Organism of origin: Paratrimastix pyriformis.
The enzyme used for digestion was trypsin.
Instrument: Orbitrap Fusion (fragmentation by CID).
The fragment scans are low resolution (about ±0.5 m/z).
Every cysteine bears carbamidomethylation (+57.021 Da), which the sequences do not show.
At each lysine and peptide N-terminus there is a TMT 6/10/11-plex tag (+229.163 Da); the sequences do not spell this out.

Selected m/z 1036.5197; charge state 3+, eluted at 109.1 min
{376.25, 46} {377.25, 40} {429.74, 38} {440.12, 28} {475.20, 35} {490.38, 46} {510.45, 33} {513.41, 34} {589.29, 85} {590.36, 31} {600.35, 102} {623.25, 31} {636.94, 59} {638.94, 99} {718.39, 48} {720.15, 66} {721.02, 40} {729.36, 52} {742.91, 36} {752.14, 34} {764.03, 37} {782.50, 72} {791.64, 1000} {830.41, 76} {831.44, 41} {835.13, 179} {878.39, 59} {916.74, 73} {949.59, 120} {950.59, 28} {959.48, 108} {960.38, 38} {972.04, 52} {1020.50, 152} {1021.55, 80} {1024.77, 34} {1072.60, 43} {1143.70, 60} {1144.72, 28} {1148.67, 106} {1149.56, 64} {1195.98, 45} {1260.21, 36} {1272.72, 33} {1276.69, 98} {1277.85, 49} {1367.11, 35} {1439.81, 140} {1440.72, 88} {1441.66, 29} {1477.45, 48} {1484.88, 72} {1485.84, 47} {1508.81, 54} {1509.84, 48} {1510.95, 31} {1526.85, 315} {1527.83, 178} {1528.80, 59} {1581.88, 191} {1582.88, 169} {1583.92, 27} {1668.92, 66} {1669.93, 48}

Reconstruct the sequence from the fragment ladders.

The precursor sits at m/z 1036.5197 with charge 3+, so the neutral mass is 3106.537 Da.

The y series goes from the C-terminus, and its starting value is water plus a proton (19.018):
y1 376.25: +357.23 = K(+229.16)
y2 513.41: +137.16 = H
y3 600.35: +86.94 = S
y4 729.36: +129.01 = E
y5 830.41: +101.05 = T
y6 959.48: +129.07 = E
y7 1072.60: +113.12 = L/I
y8 1143.70: +71.10 = A
y9 1272.72: +129.02 = E
y11 1484.88: +212.16 = tentatively D + P, or L/I + V, order unknown
y12 1581.88: +97.00 = P
y13 1668.92: +87.04 = S
Gap between the last y ion and the whole peptide (MH+): 1438.62 = a gap, left open

Stepping through the b ions from the N-terminus, beginning from a proton (1.007):
b2 490.38: +489.37 = tentatively E + M, or F + L/I, or L/I + M(+15.99), or P + Y, after taking off the terminal +229.16, order unknown
b3 589.29: +98.91 = V
b4 718.39: +129.10 = E
b5 878.39: +160.00 = C(+57.02)
b6 949.59: +71.20 = A
b7 1020.50: +70.91 = A
b8 1148.67: +128.17 = Q
b9 1276.69: +128.02 = Q
b10 1439.81: +163.12 = Y
b11 1526.85: +87.04 = S

That gives [489.37 Da]VECAAQQYSP[212.16 Da]EALETESHK; these steps do not settle the rest. I and L are not distinguished.

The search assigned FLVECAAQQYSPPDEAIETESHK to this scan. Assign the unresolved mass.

(+229.16)-FL weighs 489.315, for the gap of 489.37.
PD weighs 212.080, for the gap of 212.16.
Peptide mass: 3106.532 Da (calculated).

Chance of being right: 0.99
Fragment assignments:
ion	m/z
y12^2+	791.64
b11	1526.85
y12	1581.88
y13^2+	835.13
b11 isotope	1527.83
y12 isotope	1582.88
b7	1020.50
b10	1439.81
b6	949.59
y6	959.48
b8	1148.67
y3	600.35
b9^2+	638.94
b9	1276.69
b10 isotope	1440.72
b3	589.29
b7 isotope	1021.55
y5	830.41
y14^2+	916.74
y11	1484.88
y12-H2O^2+	782.50
y13	1668.92
b8 isotope	1149.56
y8	1143.70
y9^2+	636.94
b5	878.39
b11-H2O	1508.81
y4	729.36
b9 isotope	1277.85
b4	718.39
y13 isotope	1669.93
y11 isotope	1485.84
y1	376.25
b2	490.38
y7	1072.60
y5 isotope	831.44
y6 isotope	960.38
b11^2+	764.03
y11^2+	742.91
y20^2+	1260.21
y2	513.41
y9	1272.72
b3 isotope	590.36
y8 isotope	1144.72
b6 isotope	950.59